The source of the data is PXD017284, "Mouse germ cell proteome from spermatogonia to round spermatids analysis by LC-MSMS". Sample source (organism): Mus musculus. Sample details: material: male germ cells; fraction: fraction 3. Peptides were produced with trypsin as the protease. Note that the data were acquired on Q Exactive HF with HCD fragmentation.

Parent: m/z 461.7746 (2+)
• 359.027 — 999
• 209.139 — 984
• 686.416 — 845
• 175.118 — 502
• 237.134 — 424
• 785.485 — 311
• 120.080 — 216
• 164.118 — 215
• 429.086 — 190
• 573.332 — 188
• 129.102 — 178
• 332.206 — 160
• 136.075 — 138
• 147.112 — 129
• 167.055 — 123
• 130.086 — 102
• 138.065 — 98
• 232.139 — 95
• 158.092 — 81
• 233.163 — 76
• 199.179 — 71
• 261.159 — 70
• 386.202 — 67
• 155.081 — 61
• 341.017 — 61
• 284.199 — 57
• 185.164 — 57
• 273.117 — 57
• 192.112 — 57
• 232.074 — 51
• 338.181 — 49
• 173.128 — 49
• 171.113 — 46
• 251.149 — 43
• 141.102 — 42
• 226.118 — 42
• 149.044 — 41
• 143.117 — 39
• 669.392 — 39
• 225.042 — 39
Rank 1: HVLGILDR
ID confidence: 0.99
Modified residues: none; Chemical formula: C41H71N13O11; Precursor mass error: -5.4 ppm; Intensity explained: 53%; Backbone bonds with an ion: 4 of 7; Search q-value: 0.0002; Protein's organism: Mus musculus; Precursor neutral mass: 921.535 Da; Residues whose order the peaks leave open: G4-D7
What each peak is:
143.117,int. LG-28
158.092,y1-17
171.113,int. LG
175.118,y1
209.139,a2
237.134,b2
273.117,y2-17
332.206,b3-18
386.202,y3-17
573.332,y5
669.392,y6-17
686.416,y6
785.485,y7